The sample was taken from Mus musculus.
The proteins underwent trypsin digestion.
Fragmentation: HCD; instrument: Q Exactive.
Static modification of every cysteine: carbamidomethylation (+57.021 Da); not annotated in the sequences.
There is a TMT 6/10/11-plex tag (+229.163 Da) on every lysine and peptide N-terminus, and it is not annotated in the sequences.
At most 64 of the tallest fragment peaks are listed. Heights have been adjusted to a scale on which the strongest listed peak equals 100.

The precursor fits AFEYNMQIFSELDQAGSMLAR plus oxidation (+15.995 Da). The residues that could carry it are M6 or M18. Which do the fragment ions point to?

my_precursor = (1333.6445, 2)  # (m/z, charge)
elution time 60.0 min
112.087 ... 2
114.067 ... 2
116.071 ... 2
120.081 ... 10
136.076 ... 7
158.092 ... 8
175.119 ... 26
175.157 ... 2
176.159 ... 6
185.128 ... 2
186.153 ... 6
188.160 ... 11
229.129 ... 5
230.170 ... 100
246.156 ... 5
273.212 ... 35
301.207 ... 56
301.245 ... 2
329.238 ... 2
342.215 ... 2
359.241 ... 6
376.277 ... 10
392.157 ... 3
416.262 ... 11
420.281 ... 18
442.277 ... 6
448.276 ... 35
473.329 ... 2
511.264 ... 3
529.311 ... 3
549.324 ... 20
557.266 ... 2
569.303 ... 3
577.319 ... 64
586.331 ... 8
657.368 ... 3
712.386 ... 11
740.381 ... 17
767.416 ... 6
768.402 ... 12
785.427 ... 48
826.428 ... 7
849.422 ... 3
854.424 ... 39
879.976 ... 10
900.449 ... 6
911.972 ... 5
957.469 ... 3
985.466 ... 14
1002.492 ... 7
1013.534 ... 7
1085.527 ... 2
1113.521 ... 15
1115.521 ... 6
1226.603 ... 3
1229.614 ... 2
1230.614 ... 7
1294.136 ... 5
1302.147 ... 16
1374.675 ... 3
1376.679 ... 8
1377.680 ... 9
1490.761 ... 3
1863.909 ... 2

So it is M18: AFEYNMQIFSELDQAGSM(+15.99)LAR. A modification at M18 accounts for b6 at 985.466, b7 at 1113.521 and b8 at 1226.603, whereas one at M6 does not.

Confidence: 99%
Peak annotations:
whole tag 230.170
b3 577.319
b1 301.207
y8-CH4SO 785.427
b5 854.424
b2 448.276
a1 273.212
y1 175.119
a3 549.324
a2 420.281
b4 740.381
b7 1113.521
b6 985.466
a4 712.386
Imm-F 120.081
y13-CH4SO M+1 1377.680
y13-CH4SO 1376.679
y6-CH4SO 586.331
y1-NH3 158.092
Imm-Y 136.076
y10-CH4SO 1013.534
a5 826.428
y9-CH4SO 900.449
y4-CH4SO 442.277
y3 359.241
y2-NH3 229.129
y2 246.156
b8 1226.603
y7-CH4SO 657.368
y8 849.422
y5-CH4SO 529.311
a6 957.469
a7 1085.527
Imm-R-NH3 112.087
y3-NH3 342.215
y12-CH4SO 1229.614
LA internal 185.128